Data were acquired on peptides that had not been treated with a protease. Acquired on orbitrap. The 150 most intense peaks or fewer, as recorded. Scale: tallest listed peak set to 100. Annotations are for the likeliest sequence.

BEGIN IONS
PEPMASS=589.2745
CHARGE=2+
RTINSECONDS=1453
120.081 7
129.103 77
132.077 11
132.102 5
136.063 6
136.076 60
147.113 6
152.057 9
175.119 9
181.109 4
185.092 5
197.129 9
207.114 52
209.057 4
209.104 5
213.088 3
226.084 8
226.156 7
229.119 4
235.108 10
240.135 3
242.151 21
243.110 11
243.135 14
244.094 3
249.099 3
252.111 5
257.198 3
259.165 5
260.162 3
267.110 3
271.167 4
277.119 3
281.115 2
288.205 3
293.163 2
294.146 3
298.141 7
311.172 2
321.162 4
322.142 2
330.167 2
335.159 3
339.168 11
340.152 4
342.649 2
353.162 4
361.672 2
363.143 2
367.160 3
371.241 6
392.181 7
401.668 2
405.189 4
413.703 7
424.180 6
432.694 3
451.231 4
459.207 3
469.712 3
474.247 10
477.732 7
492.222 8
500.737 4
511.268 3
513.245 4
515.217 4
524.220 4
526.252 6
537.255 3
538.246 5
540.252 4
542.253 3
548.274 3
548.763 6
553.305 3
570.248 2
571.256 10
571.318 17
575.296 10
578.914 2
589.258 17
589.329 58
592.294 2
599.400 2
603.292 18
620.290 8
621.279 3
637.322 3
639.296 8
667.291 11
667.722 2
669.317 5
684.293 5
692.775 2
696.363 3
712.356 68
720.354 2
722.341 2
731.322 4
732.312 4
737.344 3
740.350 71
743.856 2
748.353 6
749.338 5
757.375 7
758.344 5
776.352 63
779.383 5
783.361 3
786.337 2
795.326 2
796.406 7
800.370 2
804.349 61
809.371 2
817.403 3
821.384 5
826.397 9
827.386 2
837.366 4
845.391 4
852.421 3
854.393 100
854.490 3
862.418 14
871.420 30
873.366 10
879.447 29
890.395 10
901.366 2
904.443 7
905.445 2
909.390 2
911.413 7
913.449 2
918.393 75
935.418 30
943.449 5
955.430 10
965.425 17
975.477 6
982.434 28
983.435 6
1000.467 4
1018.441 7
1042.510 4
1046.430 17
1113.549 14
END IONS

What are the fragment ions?
- b7-CH4SO+, 854.393
- b7+, 918.393
- b6-CH4SO+, 740.350
- a6+, 776.352
- b6+, 804.349
- imm(Y), 136.076
- a2+, 207.114
- y7-CH4SO+, 879.447
- y2-H2O+, 242.151
- b5-CH4SO+, 603.292
- y2-NH3+, 243.135
- b5+, 667.291
- a7+, 890.395
- b2+, 235.108
- b4-CH4SO+, 474.247
- a5+, 639.296
- y6+, 796.406
- b4+, 538.246
- y6-NH3+, 779.383
- y7+, 943.449
- y1+, 132.102
- b8-NH3++, 515.217
- y8-CH4SO+, 1042.510
- y4+, 511.268
- y2+, 260.162
- int REHN, 537.255
- int M(ox)REH, 570.248
- b6-H2O+, 786.337
- b7-NH3+, 901.366

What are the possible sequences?
AYM(ox)REHNQL (confident)